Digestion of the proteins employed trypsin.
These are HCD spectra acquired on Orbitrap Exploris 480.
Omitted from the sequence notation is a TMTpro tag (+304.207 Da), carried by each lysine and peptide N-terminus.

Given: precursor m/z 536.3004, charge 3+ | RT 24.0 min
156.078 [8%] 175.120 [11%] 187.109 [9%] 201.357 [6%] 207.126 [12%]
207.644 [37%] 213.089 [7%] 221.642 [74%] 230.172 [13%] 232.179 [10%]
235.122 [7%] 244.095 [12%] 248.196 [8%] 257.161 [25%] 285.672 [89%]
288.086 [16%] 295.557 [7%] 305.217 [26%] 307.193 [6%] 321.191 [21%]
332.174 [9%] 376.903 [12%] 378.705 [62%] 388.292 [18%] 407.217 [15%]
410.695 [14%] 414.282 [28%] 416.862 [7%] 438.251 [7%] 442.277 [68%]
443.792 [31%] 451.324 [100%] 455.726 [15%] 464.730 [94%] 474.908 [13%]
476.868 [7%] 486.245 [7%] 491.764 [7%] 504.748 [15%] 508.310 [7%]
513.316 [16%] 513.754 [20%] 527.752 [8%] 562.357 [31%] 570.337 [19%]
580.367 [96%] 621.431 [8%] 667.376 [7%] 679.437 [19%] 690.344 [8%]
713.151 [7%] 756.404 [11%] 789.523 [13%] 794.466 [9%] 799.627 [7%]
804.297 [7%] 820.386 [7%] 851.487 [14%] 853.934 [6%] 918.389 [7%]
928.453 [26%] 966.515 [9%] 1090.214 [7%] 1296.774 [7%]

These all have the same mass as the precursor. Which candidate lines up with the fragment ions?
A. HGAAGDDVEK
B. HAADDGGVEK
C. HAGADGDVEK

Choose C, HAGADGDVEK.

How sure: 99%
What each peak is: y1 at 451.324, y2 at 580.367, y3 at 679.437, y4 at 794.466, y5 at 851.487, y6 at 966.515, b1 at 442.277, b1++ at 221.642, b2 at 513.316, b2++ at 257.161, b3 at 570.337, b3++ at 285.672, b4++ at 321.191, b5 at 756.404, b5++ at 378.705, b6++ at 407.217, b7 at 928.453, b7++ at 464.730, y2-H2O at 562.357, b7-H2O++ at 455.726, a1 at 414.282, internal GAD at 244.095, internal DGD at 288.086, cleaved tag at 305.217